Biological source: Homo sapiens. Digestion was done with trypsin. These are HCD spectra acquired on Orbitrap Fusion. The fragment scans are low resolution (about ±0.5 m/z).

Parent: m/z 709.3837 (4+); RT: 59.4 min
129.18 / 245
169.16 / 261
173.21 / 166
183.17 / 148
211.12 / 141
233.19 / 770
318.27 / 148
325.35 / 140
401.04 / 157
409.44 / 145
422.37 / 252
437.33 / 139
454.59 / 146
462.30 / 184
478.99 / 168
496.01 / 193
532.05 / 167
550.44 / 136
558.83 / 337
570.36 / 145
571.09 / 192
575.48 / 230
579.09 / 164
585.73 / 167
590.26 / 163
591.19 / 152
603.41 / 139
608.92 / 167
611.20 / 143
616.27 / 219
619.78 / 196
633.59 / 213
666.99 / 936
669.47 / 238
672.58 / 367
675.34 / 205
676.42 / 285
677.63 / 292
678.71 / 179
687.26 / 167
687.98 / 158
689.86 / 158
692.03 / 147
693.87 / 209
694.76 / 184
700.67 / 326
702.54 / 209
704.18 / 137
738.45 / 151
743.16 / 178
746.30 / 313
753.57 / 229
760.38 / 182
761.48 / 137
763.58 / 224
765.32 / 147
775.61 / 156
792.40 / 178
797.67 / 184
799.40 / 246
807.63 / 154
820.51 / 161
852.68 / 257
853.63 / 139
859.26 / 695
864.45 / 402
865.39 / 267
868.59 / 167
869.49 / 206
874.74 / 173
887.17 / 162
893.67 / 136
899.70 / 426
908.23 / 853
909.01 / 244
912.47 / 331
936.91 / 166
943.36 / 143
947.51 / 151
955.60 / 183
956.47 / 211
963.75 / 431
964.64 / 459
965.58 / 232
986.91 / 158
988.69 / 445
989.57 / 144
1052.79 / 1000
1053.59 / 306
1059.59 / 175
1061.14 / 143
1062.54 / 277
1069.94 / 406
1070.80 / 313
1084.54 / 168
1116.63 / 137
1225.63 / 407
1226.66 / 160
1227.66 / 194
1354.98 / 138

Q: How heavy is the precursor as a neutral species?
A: The calculation (m/z − 1.00728) × 4 returns 2833.506 Da.

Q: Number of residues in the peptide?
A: Residue count: 25.

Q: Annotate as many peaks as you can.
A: 462.30 is y(4), 676.42 is y(6), 864.45 is y(8), 1062.54 is y(10), 1225.63 is y(11), 677.63 is y(12)++, 746.30 is y(13)++, 908.23 is y(16)++, 964.64 is y(17)++, 1069.94 is y(19)++, 608.92 is b(11)++, 672.58 is b(12)++, 887.17 is b(15)++, 233.19 is a(2), 859.26 is y(15)++ or y(23)+++, 865.39 is y(8) 13C, 1226.66 is y(11) 13C

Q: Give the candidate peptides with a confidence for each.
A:
- M[Oxidation]IGLEHPLIPVQHQYVVTSTISEVK [confident]